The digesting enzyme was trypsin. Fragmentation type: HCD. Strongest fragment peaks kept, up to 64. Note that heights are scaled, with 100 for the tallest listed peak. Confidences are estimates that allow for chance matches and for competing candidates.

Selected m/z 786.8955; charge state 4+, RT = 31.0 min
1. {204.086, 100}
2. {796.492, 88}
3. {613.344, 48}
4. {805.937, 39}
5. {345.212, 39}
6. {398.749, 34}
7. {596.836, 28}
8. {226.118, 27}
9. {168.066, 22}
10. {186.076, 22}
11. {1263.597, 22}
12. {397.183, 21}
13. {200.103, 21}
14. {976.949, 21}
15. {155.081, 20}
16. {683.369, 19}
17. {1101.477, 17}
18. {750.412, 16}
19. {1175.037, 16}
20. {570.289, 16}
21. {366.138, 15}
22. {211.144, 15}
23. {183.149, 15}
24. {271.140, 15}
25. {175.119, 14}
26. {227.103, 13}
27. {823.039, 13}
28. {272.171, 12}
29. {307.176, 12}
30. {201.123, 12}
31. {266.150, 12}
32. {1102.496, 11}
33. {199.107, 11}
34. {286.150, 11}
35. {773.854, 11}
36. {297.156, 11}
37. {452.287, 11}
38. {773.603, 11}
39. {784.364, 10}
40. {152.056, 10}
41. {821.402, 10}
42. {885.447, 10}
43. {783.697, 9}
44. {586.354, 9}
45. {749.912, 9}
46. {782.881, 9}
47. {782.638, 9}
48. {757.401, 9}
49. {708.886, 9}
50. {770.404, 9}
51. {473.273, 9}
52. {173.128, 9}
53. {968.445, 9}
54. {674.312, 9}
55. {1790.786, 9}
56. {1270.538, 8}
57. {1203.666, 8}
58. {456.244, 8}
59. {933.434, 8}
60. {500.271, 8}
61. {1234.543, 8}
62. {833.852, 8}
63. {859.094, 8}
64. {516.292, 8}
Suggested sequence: GAAAADLLSSSPESQHGGTQSPGGGQPLLQPTK
Confidence: 90%
Alternatives: none found
Modifications: none | Precursor mass error: +1.4 ppm | Observed mass: 3143.553 Da
Assigned peaks: 200.10: b3, 271.14: b4, 345.21: y3, 397.18: PGGGQ internal, 398.75: y7²⁺, 452.29: QPLL internal, 456.24: y4-NH3, 473.27: y4, 570.29: b7, 586.35: y5, 596.84: y12²⁺, 683.37: b8, 770.40: b9, 782.64: prec-NH3⁴⁺, 796.49: y7, 821.40: y25³⁺, 859.09: y26³⁺, 933.43: b20²⁺, 968.45: b21-NH3²⁺, 976.95: b21²⁺, 1102.50: b25-NH3²⁺, 1175.04: b26²⁺